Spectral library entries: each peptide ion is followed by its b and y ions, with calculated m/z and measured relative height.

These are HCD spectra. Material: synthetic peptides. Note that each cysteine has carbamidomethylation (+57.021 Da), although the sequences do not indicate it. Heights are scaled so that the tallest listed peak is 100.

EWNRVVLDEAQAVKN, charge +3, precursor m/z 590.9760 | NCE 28
133.061   100.0% (y(1)) / 261.156   38.0% (y(2)) / 360.224   12.1% (y(3)) / 392.709   9.8% (b(6) 2+) / 431.261   17.8% (y(4)) / 494.259   6.5% (y(9) 2+) / 559.320   24.3% (y(5)) / 630.357   17.1% (y(6)) /
670.833   9.3% (b(11) 2+) / 685.342   16.9% (b(5)) / 728.399   11.5% (y(13) 2+) / 759.400   14.0% (y(7)) / 784.410   26.2% (b(6)) / 874.427   34.0% (y(8)) / 897.494   9.9% (b(7)) / 987.511   18.5% (y(9)) /
1012.521   8.3% (b(8))

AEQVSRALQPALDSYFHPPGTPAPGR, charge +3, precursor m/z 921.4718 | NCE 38
175.119   17.2% (y(1)) / 201.087   10.0% (b(2)) / 329.146   7.8% (b(3)) / 329.193   8.0% (y(3)) / 376.706   6.5% (y(8) 2+) / 400.230   3.6% (y(4)) / 425.233   36.3% (y(9) 2+) / 492.267   6.1% (b(9) 2+) /
493.762   3.5% (y(10) 2+) / 497.283   27.1% (y(5)) / 655.352   16.7% (y(7)) / 752.405   45.9% (y(8)) / 849.458   100.0% (y(9)) / 855.468   8.1% (b(8)) / 983.527   39.2% (b(9)) / 986.517   14.1% (y(10)) /
1151.617   4.4% (b(11)) / 1264.701   3.8% (b(12)) / 1379.728   17.5% (b(13)) / 1466.760   4.0% (b(14)) / 1629.823   3.7% (b(15)) / 1776.891   5.1% (b(16))

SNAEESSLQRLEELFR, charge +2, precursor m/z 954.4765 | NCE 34
175.119   100.0% (y(1)) / 202.082   61.7% (b(2)) / 273.119   38.8% (b(3)) / 322.187   18.2% (y(2)) / 402.162   18.3% (b(4)) / 435.271   44.4% (y(3)) / 531.205   5.2% (b(5)) / 564.314   45.1% (y(4)) /
645.862   4.5% (y(10) 2+) / 689.378   73.2% (y(11) 2+) / 693.357   18.9% (y(5)) / 737.344   5.8% (b(13) 2+) / 753.899   37.2% (y(12) 2+) / 806.441   27.9% (y(6)) / 853.939   6.3% (y(14) 2+) / 910.961   5.7% (y(15) 2+) /
1102.512   12.9% (b(10)) / 1344.639   26.3% (b(12)) / 1473.682   23.7% (b(13)) / 1586.766   5.7% (b(14)) / 1733.834   6.6% (b(15))

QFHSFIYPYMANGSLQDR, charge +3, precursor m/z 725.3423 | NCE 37
175.119   74.4% (y(1)) / 290.146   12.0% (y(2)) / 413.193   21.6% (b(3)) / 418.204   20.2% (y(3)) / 500.225   10.6% (b(4)) / 510.751   11.2% (b(8) 2+) / 531.289   19.8% (y(4)) / 618.321   23.4% (y(5)) /
647.294   29.0% (b(5)) / 675.342   57.0% (y(6)) / 760.378   53.2% (b(6)) / 789.385   73.2% (y(7)) / 860.422   100.0% (y(8)) / 923.441   67.4% (b(7)) / 991.463   59.8% (y(9)) / 1020.494   4.3% (b(8)) /
1154.526   17.6% (y(10)) / 1183.557   10.4% (b(9)) / 1251.579   18.8% (y(11))

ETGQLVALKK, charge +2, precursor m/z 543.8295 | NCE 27
147.113   49.5% (y(1)) / 231.098   38.8% (b(2)) / 275.208   50.6% (y(2)) / 288.119   2.2% (b(3)) / 336.244   1.0% (y(6) 2+) / 388.292   24.9% (y(3)) / 400.274   6.2% (y(7) 2+) / 416.178   12.5% (b(4)) /
428.784   69.4% (y(8) 2+) / 459.329   100.0% (y(4)) / 479.308   83.8% (y(9) 2+) / 529.262   14.0% (b(5)) / 558.397   92.8% (y(5)) / 628.330   7.2% (b(6)) / 671.481   76.8% (y(6)) / 699.367   6.0% (b(7)) /
799.540   11.1% (y(7)) / 812.451   7.1% (b(8)) / 856.561   73.0% (y(8)) / 940.546   4.5% (b(9)) / 957.609   4.1% (y(9))

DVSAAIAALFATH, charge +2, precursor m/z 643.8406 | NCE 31
156.077   100.0% (y(1)) / 215.103   36.3% (b(2)) / 257.124   19.0% (y(2)) / 302.135   18.7% (b(3)) / 328.162   14.7% (y(3)) / 373.172   13.3% (b(4)) / 422.240   9.4% (y(8) 2+) / 444.209   25.2% (b(5)) /
475.230   27.9% (y(4)) / 557.293   11.2% (b(6)) / 588.314   16.3% (y(5)) / 659.351   20.5% (y(6)) / 699.367   9.2% (b(8)) / 730.388   66.8% (y(7)) / 843.472   67.0% (y(8)) / 914.509   52.7% (y(9)) /
985.547   10.3% (y(10)) / 1072.579   23.9% (y(11))

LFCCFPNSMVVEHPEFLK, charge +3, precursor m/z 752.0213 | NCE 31
147.113   18.4% (y(1)) / 260.197   8.7% (y(2)) / 261.160   41.7% (b(2)) / 385.713   6.2% (y(6) 2+) / 407.265   12.9% (y(3)) / 421.190   30.4% (b(3)) / 450.235   2.4% (y(7) 2+) / 499.769   2.1% (y(8) 2+) /
536.308   4.6% (y(4)) / 549.303   6.3% (y(9) 2+) / 581.221   6.0% (b(4)) / 614.823   4.4% (y(10) 2+) / 633.361   71.8% (y(5)) / 658.339   6.7% (y(11) 2+) / 715.361   9.3% (y(12) 2+) / 728.289   7.9% (b(5)) /
763.887   100.0% (y(13) 2+) / 770.420   35.8% (y(6)) / 837.421   42.6% (y(14) 2+) / 899.462   30.2% (y(7)) / 917.437   10.3% (y(15) 2+) / 997.452   13.2% (y(16) 2+) / 997.934   18.7% (b(16) 2+) / 998.531   50.0% (y(8)) /
1026.417   1.8% (b(8)) / 1097.599   30.8% (y(9)) / 1228.639   11.2% (y(10)) / 1315.672   12.2% (y(11)) / 1429.714   8.1% (y(12)) / 1526.767   20.8% (y(13))

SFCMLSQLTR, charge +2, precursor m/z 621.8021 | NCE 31
175.119   19.5% (y(1)) / 235.108   25.5% (b(2)) / 276.167   15.0% (y(2)) / 389.251   13.8% (y(3)) / 395.138   39.2% (b(3)) / 504.752   14.8% (y(8) 2+) / 517.309   12.7% (y(4)) / 526.179   3.8% (b(4)) /
604.341   99.5% (y(5)) / 717.425   100.0% (y(6)) / 848.466   85.8% (y(7)) / 1008.497   99.3% (y(8))